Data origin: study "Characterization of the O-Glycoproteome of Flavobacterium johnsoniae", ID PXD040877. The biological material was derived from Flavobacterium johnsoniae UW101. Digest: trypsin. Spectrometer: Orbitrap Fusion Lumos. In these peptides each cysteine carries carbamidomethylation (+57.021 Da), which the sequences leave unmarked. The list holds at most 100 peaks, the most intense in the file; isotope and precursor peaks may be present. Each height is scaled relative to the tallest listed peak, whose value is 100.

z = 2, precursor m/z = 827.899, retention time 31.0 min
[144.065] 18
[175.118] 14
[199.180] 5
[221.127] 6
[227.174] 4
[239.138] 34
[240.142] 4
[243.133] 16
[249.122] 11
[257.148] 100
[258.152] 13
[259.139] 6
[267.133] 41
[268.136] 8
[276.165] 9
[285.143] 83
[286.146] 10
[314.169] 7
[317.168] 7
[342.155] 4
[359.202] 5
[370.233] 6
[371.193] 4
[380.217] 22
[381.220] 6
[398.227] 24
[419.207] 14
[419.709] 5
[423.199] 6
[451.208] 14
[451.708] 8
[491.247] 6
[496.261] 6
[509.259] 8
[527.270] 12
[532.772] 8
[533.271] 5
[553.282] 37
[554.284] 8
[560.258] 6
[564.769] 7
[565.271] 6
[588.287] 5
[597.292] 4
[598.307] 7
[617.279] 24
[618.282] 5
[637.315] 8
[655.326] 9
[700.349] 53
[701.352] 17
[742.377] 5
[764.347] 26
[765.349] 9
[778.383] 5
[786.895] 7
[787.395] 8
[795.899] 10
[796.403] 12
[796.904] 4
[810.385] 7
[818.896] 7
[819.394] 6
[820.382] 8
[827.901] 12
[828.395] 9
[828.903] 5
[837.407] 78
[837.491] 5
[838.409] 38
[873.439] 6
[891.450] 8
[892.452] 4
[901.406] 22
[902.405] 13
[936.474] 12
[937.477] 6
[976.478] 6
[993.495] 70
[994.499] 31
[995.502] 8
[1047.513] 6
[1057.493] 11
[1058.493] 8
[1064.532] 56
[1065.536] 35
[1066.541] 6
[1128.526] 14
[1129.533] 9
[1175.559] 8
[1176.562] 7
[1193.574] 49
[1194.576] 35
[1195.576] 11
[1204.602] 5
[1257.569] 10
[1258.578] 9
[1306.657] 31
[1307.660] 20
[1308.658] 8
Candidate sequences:
* [+42.0106]-ELLEAGVHFGHM[+15.9949]TR, likely, 65%
Identified fragments: 144.065 [a1]; 175.118 [y1]; 199.180 [internal LL-CO]; 227.174 [internal LL]; 243.133 [internal LE]; 257.148 [a2]; 258.152 [a2 isotope]; 259.139 [y2-NH3]; 267.133 [b2-H2O]; 268.136 [b2-H2O isotope]; 276.165 [y2]; 285.143 [b2]; 286.146 [b2 isotope]; 314.169 [internal LEA]; 342.155 [internal HFG]; 359.202 [y3-CH4SO]; 370.233 [a3]; 371.193 [internal LEAG]; 380.217 [b3-H2O]; 381.220 [b3-H2O isotope]; 398.227 [b3]; 419.207 [y7-CH4SO^2+]; 419.709 [y7-CH4SO^2+ isotope]; 423.199 [y3]; 451.208 [y7^2+]; 451.708 [y7^2+ isotope]; 496.261 [y4-CH4SO]; 509.259 [b4-H2O]; 527.270 [b4]; 532.772 [y10-CH4SO^2+]; 533.271 [y10-CH4SO^2+ isotope]; 553.282 [y5-CH4SO]; 554.284 [y5-CH4SO isotope]; 560.258 [y4]; 564.769 [y10^2+]; 565.271 [y10^2+ isotope]; 598.307 [b5]; 617.279 [y5]; 618.282 [y5 isotope]; 637.315 [b6-H2O]; 655.326 [b6]; 700.349 [y6-CH4SO]; 701.352 [y6-CH4SO isotope]; 742.377 [y13^2+]; 764.347 [y6]; 765.349 [y6 isotope]; 795.899 [parent-CH4SO^2+]; 796.403 [parent-CH4SO^2+ isotope]; 796.904 [parent-CH4SO^2+ 2nd isotope]; 818.896 [parent-H2O^2+]; 819.394 [parent-H2O^2+ isotope]; 827.901 [parent^2+]; 837.407 [y7-CH4SO]; 838.409 [y7-CH4SO isotope]; 873.439 [b8-H2O]; 891.450 [b8]; 892.452 [b8 isotope]; 901.406 [y7]; 902.405 [y7 isotope]; 936.474 [y8-CH4SO]; 937.477 [y8-CH4SO isotope]; 993.495 [y9-CH4SO]; 994.499 [y9-CH4SO isotope]; 995.502 [y9-CH4SO 2nd isotope]; 1057.493 [y9]; 1058.493 [y9 isotope]; 1064.532 [y10-CH4SO]; 1065.536 [y10-CH4SO isotope]; 1066.541 [y10-CH4SO 2nd isotope]; 1128.526 [y10]; 1129.533 [y10 isotope]; 1193.574 [y11-CH4SO]; 1194.576 [y11-CH4SO isotope]; 1195.576 [y11-CH4SO 2nd isotope]; 1257.569 [y11]; 1258.578 [y11 isotope]; 1306.657 [y12-CH4SO]; 1307.660 [y12-CH4SO isotope]; 1308.658 [y12-CH4SO 2nd isotope]